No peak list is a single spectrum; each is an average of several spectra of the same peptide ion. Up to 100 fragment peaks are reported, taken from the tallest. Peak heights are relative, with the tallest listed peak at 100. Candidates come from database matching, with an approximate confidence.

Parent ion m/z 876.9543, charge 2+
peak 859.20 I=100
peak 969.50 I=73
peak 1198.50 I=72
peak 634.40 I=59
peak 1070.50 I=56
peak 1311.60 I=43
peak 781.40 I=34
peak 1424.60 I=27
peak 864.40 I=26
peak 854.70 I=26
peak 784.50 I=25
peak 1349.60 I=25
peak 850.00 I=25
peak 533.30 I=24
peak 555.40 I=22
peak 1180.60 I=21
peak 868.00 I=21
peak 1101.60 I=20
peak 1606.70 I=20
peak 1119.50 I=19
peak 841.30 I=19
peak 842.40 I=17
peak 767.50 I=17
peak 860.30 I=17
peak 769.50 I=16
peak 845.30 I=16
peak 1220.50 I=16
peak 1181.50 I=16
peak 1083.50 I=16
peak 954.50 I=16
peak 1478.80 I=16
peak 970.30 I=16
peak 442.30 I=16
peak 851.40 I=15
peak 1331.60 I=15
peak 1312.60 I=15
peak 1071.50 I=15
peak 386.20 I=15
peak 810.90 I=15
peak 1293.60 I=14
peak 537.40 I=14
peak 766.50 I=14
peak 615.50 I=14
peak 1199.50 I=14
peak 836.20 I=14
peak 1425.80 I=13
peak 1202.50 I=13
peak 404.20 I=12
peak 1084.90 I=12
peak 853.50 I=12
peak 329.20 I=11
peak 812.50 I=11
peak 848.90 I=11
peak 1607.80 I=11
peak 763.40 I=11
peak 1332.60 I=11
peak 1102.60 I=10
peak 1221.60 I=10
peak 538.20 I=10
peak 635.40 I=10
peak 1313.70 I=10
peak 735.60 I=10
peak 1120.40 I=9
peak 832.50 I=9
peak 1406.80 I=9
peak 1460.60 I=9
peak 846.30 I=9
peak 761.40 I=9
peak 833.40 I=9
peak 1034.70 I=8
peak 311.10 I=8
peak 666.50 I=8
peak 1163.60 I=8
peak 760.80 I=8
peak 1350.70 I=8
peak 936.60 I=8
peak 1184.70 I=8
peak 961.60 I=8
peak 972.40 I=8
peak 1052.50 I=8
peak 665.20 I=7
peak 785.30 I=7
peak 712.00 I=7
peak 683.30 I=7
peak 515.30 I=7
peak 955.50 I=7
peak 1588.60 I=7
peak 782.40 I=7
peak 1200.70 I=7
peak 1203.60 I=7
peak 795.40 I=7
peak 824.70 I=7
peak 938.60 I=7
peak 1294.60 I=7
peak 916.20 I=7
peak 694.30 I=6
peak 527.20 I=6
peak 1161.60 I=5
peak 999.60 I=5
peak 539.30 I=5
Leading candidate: NTILIQTSTFTEEQK
Probability: 99%
Also possible: none in contention
Formula: C76H125N19O28 | Matched intensity: 57% | From protein: Putative alpha,alpha-trehalose-phosphate synthase [UDP-forming] 100 kDa subunit (SPAC22F8.05, Q9UUI7) | Taxon: Schizosaccharomyces pombe
Fragment annotation: 311.10: b3-18 | 329.20: b3 | 386.20: y3-18 | 404.20: y3 | 442.30: b4 | 515.30: y4-18 | 533.30: y4 | 537.40: b5-18 | 555.40: b5 | 634.40: y5 | 635.40: y5 isotope | 683.30: b6 | 763.40: y6-18 | 766.50: b7-18 | 767.50: b7-17 | 769.50: y13^2+ | 781.40: y6 | 782.40: y6 isotope | 784.50: b7 | 853.50: b8-18 | 864.40: y7-18 | 868.00: prec-18^2+ | 954.50: b9-18 | 969.50: y8 | 972.40: b9 | 1052.50: y9-18 | 1070.50: y9 | 1071.50: y9 isotope | 1101.60: b10-18 | 1119.50: b10 | 1120.40: b10 isotope | 1198.50: y10 | 1199.50: y10 isotope | 1293.60: y11-18 | 1311.60: y11 | 1312.60: y11 isotope | 1331.60: b12-18 | 1332.60: b12-18 isotope | 1349.60: b12 | 1350.70: b12 isotope | 1424.60: y12 | 1478.80: b13 | 1606.70: b14 | 1607.80: b14 isotope

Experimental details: The material is from Schizosaccharomyces pombe. Tandem mass spectra were obtained by CID. Fragments were measured at unit resolution, so match them within 0.5 m/z.